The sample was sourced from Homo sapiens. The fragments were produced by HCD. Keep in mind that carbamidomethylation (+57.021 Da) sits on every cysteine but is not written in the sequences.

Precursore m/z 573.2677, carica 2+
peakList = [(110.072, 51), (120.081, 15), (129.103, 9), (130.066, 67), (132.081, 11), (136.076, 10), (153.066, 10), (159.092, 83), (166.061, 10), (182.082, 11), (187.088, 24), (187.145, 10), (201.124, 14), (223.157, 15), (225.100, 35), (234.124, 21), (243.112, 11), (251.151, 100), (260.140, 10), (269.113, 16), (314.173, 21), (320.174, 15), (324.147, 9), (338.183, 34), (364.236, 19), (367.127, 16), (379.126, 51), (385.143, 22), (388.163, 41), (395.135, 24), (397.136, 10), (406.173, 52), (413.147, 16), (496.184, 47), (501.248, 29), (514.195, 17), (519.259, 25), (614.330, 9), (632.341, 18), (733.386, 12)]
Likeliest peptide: [Gln->pyro-Glu]-QDWTILHSY (confidence 0.99)
Share of listed intensity explained: 67%; Bonds covered: 6 of 8; Precursor neutral mass: 1144.521 Da; Residues whose order the peaks leave open: Q1-W3
Annotated peaks:
251.151 → internal LH
159.092 → Imm-W
406.173 → y(3)
110.072 → Imm-H
496.184 → b(4)-H2O
388.163 → y(3)-H2O
225.100 → internal HS
338.183 → internal LHS
501.248 → y(4)-H2O
519.259 → y(4)
395.135 → b(3)-H2O
364.236 → internal ILH
632.341 → y(5)
514.195 → b(4)
413.147 → b(3)
269.113 → y(2)
320.174 → internal LHS-H2O
223.157 → internal LH-CO
733.386 → y(6)
182.082 → y(1)
136.076 → Imm-Y
614.330 → y(5)-H2O